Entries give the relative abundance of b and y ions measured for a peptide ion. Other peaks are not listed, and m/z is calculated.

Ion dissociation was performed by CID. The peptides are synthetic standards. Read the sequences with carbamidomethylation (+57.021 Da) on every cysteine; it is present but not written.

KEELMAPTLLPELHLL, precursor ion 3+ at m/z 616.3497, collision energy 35
{245.186, 1} (y2);{361.216, 42} (y6^2);{382.245, 2} (y3);{417.758, 9} (y7^2);{450.728, 2} (b8^2);{495.329, 3} (y4);{500.271, 4} (b4);{507.270, 20} (b9^2);{563.812, 100} (b10^2);{573.350, 7} (y10^2)
{624.372, 2} (y5);{631.312, 12} (b5);{702.349, 10} (b6);{721.424, 90} (y6);{733.402, 3} (b13^2);{801.932, 6} (b14^2);{834.508, 11} (y7);{858.474, 8} (b15^2);{859.974, 2} (y15^2);{900.450, 3} (b8)
{947.592, 1} (y8);{1013.534, 16} (b9);{1126.618, 10} (b10)

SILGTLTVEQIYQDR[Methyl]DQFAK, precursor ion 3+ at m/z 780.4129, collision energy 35
{314.207, 3} (b3);{371.229, 1} (b4);{472.277, 1} (b5);{493.277, 1} (y4);{511.257, 1} (y8^2);{585.361, 3} (b6);{592.788, 4} (y9^2);{649.330, 2} (y10^2);{686.408, 2} (b7);{713.360, 65} (y11^2)
{827.415, 10} (y13^2);{877.939, 45} (y14^2);{934.481, 18} (y15^2);{985.005, 17} (y16^2);{1013.516, 45} (y17^2);{1061.544, 43} (b18^2);{1070.058, 100} (y18^2)

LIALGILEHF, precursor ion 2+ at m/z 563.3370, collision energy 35
{227.175, 31} (b2);{298.213, 34} (b3);{303.145, 7} (y2);{411.297, 20} (b4);{414.734, 3} (y7^2);{432.188, 15} (y3);{450.253, 6} (y8^2);{468.318, 14} (b5);{480.797, 25} (b9^2);{506.795, 4} (y9^2)
{545.272, 38} (y4);{581.402, 16} (b6);{658.356, 14} (y5);{694.486, 11} (b7);{715.377, 82} (y6);{823.529, 5} (b8);{828.461, 25} (y7);{899.499, 100} (y8);{960.588, 7} (b9);{1012.583, 1} (y9)

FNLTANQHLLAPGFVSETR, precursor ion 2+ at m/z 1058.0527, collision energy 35
{492.241, 3} (y4);{538.790, 1} (y10^2);{591.310, 3} (y5);{738.378, 4} (y6);{784.913, 2} (y14^2);{789.389, 2} (b7);{795.400, 3} (y7);{820.431, 4} (y15^2);{870.955, 6} (y16^2);{892.452, 100} (y8)
{926.448, 10} (b8);{927.497, 8} (y17^2);{963.489, 47} (y9);{984.518, 1} (y18^2);{1039.532, 17} (b9);{1076.573, 33} (y10);{1152.616, 29} (b10);{1189.658, 20} (y11);{1223.653, 60} (b11);{1326.716, 17} (y12)
{1454.775, 5} (y13);{1524.796, 2} (b14);{1568.818, 5} (y14);{1623.864, 4} (b15);{1639.855, 3} (y15);{1839.939, 3} (b17);{1940.986, 1} (b18)

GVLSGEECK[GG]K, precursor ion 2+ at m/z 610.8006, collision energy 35
{270.181, 8} (b3);{357.213, 9} (b4);{389.251, 7} (y2);{404.187, 2} (y5^2);{414.235, 2} (b5);{432.698, 5} (y6^2);{476.214, 23} (y7^2);{532.756, 100} (y8^2);{537.748, 5} (b9^2);{543.277, 3} (b6)
{549.281, 14} (y3);{582.290, 11} (y9^2);{672.320, 5} (b7);{678.324, 17} (y4);{807.367, 13} (y5);{832.351, 5} (b8);{864.388, 47} (y6);{951.420, 45} (y7);{1064.504, 8} (y8);{1074.488, 11} (b9)

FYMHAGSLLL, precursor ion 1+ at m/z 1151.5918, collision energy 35
{579.238, 9} (b4);{650.276, 15} (b5);{707.297, 6} (b6);{710.420, 14} (y7);{794.329, 14} (b7);{841.460, 5} (y8);{907.413, 48} (b8);{1004.523, 1} (y9);{1020.497, 100} (b9)

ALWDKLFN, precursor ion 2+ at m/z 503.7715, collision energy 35
{185.128, 29} (b2);{261.158, 1} (y4^2);{280.129, 5} (y2);{371.208, 9} (b3);{393.213, 2} (y3);{411.711, 75} (y6^2);{437.745, 6} (b7^2);{468.253, 6} (y7^2);{486.235, 11} (b4);{521.308, 5} (y4)
{614.330, 3} (b5);{636.335, 25} (y5);{727.414, 13} (b6);{822.414, 100} (y6);{874.482, 37} (b7)

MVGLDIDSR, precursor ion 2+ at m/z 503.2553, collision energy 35
{231.116, 22} (b2);{262.151, 12} (y2);{288.138, 6} (b3);{377.178, 6} (y3);{401.222, 9} (b4);{437.735, 5} (y8^2);{490.262, 8} (y4);{516.249, 5} (b5);{605.289, 28} (y5);{629.333, 3} (b6)
{718.373, 4} (y6);{744.360, 10} (b7);{775.394, 100} (y7);{874.463, 7} (y8)

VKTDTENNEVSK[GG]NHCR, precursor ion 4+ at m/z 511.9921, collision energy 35
{175.119, 2} (y1);{228.171, 12} (b2);{236.608, 1} (y3^2);{273.150, 2} (b5^2);{305.812, 4} (y6^3);{329.218, 11} (b3);{335.150, 9} (y2);{337.671, 13} (b6^2);{338.835, 7} (y7^3);{381.849, 2} (y8^3)
{394.693, 8} (b7^2);{414.698, 19} (y5^2);{419.863, 11} (y9^3);{444.245, 11} (b4);{451.714, 34} (b8^2);{458.214, 100} (y6^2);{472.209, 11} (y3);{487.239, 7} (b12^3);{500.892, 12} (y11^3);{516.236, 2} (b9^2)
{534.574, 10} (y12^3);{545.293, 6} (b5);{565.770, 6} (b10^2);{570.940, 2} (b14^3);{572.270, 58} (y8^2);{572.917, 10} (y13^3);{586.251, 9} (y4);{606.599, 49} (y14^3);{609.286, 5} (b11^2);{624.283, 3} (b15^3)
{629.291, 47} (y9^2);{649.298, 14} (y15^3);{674.336, 18} (b6);{686.313, 30} (y10^2);{750.834, 2} (y11^2);{787.376, 4} (b13^2);{788.378, 9} (b7);{801.358, 7} (y12^2);{828.389, 1} (y5);{858.871, 1} (y13^2)
{902.421, 4} (b8);{915.421, 1} (y6);{1014.490, 2} (y7);{1031.464, 2} (b9)